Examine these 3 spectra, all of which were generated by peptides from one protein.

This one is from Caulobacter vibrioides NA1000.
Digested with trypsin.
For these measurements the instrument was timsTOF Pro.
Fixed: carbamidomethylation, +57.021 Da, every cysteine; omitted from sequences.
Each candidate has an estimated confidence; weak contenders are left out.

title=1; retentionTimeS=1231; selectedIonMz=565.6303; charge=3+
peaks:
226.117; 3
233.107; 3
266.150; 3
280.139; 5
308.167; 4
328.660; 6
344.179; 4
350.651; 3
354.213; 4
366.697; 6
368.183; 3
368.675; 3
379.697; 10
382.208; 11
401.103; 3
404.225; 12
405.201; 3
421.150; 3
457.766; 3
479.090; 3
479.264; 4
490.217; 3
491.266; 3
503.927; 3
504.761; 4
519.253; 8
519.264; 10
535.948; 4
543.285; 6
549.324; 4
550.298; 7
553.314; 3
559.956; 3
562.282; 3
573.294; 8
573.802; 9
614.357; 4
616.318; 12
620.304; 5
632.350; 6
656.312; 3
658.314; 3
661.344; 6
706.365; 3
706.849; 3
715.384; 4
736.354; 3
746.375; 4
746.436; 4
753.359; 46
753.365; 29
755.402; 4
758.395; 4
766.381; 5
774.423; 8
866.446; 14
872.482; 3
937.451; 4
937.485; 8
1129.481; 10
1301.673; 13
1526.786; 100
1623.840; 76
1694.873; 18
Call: APPQGVHAALPHDSAAR
Posterior probability: 99%
Peaks accounted for: y4+ = 404.225, y5+ = 519.253, y6+ = 656.312, y6++ = 328.660, y7+ = 753.365, y8+ = 866.446, y9+ = 937.485, y10++ = 504.761, y11++ = 573.294, y13+ = 1301.673, y15+ = 1526.786, y16+ = 1623.840, b3+ = 266.150, b6+ = 550.298, b7++ = 344.179, b8+ = 758.395, b8++ = 379.697, y7-H2O++ = 368.183, y7-NH3++ = 368.675, y14-H2O++ = 706.365, y14-NH3++ = 706.849, prec-NH3+++ = 559.956, prec+ = 1694.873, int(PQ) = 226.117, int(HAA) = 280.139, int(PQGV) = 382.208, int(PPQGV) = 479.264, int(PPQGVH) = 616.318

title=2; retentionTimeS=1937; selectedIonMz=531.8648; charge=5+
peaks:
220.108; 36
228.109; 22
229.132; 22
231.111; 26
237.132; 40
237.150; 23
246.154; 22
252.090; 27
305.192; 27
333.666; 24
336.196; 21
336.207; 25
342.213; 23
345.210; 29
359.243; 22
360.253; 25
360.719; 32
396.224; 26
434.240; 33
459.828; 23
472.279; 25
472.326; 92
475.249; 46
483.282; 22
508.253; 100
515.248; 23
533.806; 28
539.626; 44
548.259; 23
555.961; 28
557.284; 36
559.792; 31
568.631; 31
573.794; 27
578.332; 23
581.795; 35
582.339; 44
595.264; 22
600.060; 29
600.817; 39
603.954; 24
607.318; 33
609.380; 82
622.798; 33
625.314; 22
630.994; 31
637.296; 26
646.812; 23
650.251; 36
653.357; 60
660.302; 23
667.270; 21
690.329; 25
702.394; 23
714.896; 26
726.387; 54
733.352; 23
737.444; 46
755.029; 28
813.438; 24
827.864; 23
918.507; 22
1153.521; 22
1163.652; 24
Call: EEGDVHVWSSTQHPTEVQHLIAR
Posterior probability: 99%
Peaks accounted for: y2+ = 246.154, y3+ = 359.243, y4+ = 472.326, y5+ = 609.380, y5++ = 305.192, y6+ = 737.444, y8++ = 483.282, y9++ = 533.806, y10+ = 1163.652, y10++ = 582.339, y11+++ = 434.240, y12++ = 714.896, y14+++ = 539.626, y15+++ = 568.631, b6+ = 667.270, y2-NH3+ = 229.132, y3-NH3+ = 342.213

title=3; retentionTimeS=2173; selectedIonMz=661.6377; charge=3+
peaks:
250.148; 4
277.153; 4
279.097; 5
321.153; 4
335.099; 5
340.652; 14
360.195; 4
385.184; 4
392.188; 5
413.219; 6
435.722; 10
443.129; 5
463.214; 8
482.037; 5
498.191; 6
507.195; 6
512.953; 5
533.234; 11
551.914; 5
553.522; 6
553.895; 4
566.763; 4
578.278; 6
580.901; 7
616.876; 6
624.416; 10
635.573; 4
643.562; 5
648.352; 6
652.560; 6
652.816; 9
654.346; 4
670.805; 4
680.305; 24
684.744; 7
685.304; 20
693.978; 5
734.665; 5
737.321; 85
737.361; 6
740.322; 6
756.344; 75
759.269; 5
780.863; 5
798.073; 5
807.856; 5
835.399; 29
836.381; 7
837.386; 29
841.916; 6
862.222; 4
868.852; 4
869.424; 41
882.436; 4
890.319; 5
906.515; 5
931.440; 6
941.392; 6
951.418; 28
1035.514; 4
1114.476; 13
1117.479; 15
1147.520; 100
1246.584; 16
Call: RHDFEALYDVGFDGEGR
Posterior probability: 99%
Peaks accounted for: y5+ = 533.234, y6+ = 680.305, y6++ = 340.652, y7+ = 737.321, y8+ = 836.381, y9+ = 951.418, y10+ = 1114.476, b5+ = 685.304, b6+ = 756.344, b7+ = 869.424, b9+ = 1147.520, b10+ = 1246.584, int(LY) = 277.153, int(YD) = 279.097

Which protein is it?
Xanthine dehydrogenase large subunit (CCNA_02701, A0A0H3CAI4).

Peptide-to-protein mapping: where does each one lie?
APPQGVHAALPHDSAAR (12-28), EEGDVHVWSSTQHPTEVQHLIAR (200-222), RHDFEALYDVGFDGEGR (283-299).

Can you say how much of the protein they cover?
57 of the 779 residues, or 7%.